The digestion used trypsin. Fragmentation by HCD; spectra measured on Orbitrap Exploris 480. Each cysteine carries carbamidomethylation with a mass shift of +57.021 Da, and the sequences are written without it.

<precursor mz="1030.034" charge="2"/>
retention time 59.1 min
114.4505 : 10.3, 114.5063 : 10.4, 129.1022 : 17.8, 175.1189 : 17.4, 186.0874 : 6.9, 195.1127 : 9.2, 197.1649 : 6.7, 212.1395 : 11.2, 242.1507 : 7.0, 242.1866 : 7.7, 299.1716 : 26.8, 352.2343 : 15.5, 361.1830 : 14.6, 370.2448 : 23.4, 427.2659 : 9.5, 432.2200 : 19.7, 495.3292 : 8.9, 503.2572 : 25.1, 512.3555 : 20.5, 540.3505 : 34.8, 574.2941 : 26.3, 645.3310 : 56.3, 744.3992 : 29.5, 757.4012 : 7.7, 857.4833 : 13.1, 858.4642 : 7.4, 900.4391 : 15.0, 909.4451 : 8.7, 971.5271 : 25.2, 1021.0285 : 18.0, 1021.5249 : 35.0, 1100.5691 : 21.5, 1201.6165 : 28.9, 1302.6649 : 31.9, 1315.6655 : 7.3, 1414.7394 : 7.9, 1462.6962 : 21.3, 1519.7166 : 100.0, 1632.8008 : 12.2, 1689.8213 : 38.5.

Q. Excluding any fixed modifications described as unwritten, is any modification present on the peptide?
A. Modifications to report: none.

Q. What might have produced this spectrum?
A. KLQGIGCTTENLVAAAAGER
Match probability: 99%
Could also be: nothing close

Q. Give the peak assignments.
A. 1519.7166 -> y15, 645.3310 -> y7, 1689.8213 -> y17, 1021.5249 -> parent-NH3^2, 540.3505 -> b5, 1302.6649 -> y13, 744.3992 -> y8, 1201.6165 -> y12, 299.1716 -> int LQG, 574.2941 -> y6, 971.5271 -> y10, 503.2572 -> y5, 370.2448 -> b3, 1100.5691 -> y11, 1462.6962 -> y14, 512.3555 -> a5, 432.2200 -> y4, 1021.0285 -> parent-H2O^2, 175.1189 -> y1, 352.2343 -> b3-H2O, 900.4391 -> y18-H2O^2, 361.1830 -> y3, 857.4833 -> y9, 1632.8008 -> y16, 427.2659 -> b4, 909.4451 -> y18^2, 1414.7394 -> b13, 242.1866 -> b2, 757.4012 -> b7, 1315.6655 -> b12, 242.1507 -> int LQ, 186.0874 -> int QG

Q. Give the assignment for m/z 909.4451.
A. At m/z 909.4451: y18^2, corresponding to the last 18 residues (QGIGCTTENLVAAAAGER), charge 2+.

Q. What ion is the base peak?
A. That peak, m/z 1519.7166, is y15: the last 15 residues (GCTTENLVAAAAGER), charge 1+.

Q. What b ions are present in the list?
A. b2, b3, b4, b5, b7, b12 and b13.